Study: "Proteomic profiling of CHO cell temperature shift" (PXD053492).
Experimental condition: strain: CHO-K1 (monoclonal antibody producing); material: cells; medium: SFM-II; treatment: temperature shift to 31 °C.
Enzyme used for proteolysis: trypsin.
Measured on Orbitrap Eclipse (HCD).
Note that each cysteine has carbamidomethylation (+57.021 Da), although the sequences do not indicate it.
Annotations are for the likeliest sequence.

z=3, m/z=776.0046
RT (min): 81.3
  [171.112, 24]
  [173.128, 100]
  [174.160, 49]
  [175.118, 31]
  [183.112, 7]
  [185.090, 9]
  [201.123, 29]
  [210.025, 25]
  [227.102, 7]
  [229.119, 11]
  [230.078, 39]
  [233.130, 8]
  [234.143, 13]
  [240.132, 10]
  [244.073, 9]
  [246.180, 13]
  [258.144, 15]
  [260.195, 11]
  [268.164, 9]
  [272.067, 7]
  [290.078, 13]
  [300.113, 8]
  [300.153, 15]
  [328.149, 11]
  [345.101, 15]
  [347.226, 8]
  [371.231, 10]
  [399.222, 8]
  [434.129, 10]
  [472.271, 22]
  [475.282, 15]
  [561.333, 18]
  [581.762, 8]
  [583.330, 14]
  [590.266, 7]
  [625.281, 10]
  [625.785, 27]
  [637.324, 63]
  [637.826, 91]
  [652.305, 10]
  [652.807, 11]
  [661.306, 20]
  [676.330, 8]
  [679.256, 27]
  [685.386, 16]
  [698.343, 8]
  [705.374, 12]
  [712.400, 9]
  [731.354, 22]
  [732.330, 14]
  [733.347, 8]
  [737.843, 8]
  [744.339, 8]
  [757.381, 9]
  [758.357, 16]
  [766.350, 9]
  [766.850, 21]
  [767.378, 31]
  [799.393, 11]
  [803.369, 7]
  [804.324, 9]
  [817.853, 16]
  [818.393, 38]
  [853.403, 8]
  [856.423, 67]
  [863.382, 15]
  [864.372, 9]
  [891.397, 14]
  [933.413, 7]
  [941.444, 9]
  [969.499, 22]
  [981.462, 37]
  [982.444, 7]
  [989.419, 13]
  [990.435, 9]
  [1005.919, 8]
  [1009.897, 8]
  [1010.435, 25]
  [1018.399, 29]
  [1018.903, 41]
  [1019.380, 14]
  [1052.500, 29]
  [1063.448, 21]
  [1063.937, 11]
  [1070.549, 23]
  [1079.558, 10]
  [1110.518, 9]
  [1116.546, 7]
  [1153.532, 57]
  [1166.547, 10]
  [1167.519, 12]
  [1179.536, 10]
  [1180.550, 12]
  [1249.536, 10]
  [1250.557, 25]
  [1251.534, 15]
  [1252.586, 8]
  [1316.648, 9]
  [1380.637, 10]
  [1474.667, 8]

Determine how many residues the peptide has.
A total of 21 residues.

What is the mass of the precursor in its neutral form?
The expression (m/z − 1.00728) × 3 evaluates to 2324.992 Da.

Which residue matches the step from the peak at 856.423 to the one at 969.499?
Peak-to-peak difference 113.076; matches leucine or isoleucine (L/I), residue mass 113.084.

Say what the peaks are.
a2 (173.128) | y1 (175.118) | b2-H2O (183.112) | b2 (201.123) | int DND (345.101) | int CGTD (434.129) | y5 (583.330) | y6 (698.343) | y14 2+ (737.843) | y7 (799.393) | y15 2+ (817.853) | y8 (856.423) | y16 2+ (891.397) | y9 (969.499) | y18 2+ (1005.919) | y19 2+ (1063.448) | y10 (1070.549) | y12 (1316.648) | y14 (1474.667)

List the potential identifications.
SIDNDFCGTDMTIGTDSALHR
Probability correct: 99%
Also possible: n/a

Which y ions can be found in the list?
y1, y5, y6, y7, y8, y9, y10, y12, y14, y15, y16, y18 and y19.